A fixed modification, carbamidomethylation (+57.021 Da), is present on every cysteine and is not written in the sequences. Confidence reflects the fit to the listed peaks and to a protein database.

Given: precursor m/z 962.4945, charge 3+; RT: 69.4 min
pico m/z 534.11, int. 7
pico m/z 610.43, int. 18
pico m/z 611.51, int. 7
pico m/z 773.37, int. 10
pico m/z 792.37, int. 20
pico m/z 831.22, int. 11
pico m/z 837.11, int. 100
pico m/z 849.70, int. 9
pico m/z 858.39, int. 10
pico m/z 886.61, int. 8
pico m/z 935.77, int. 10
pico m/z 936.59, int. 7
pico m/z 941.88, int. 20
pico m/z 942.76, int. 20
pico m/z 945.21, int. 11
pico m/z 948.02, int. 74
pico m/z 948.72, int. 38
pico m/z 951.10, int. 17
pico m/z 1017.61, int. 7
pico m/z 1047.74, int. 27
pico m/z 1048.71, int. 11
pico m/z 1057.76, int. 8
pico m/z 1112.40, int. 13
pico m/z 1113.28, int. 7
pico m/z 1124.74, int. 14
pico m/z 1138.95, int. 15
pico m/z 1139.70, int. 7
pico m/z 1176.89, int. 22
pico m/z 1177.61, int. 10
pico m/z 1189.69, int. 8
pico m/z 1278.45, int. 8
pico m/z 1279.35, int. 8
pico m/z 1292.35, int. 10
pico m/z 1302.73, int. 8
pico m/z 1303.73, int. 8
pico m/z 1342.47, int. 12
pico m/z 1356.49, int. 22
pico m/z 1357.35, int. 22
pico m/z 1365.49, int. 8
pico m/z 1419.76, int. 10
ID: no reliable match
Neutral mass: 2884.462 Da

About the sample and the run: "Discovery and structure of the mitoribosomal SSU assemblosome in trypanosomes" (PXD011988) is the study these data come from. The biological source of the sample is Trypanosoma brucei brucei TREU927. Sample conditions: strain: TREU927; material: affinity-purified mitoribosomal small subunit assembly intermediate. The digest was prepared with trypsin. Instrument used: LTQ Orbitrap Elite. Low-resolution MS/MS; allow 0.5 m/z on fragment masses.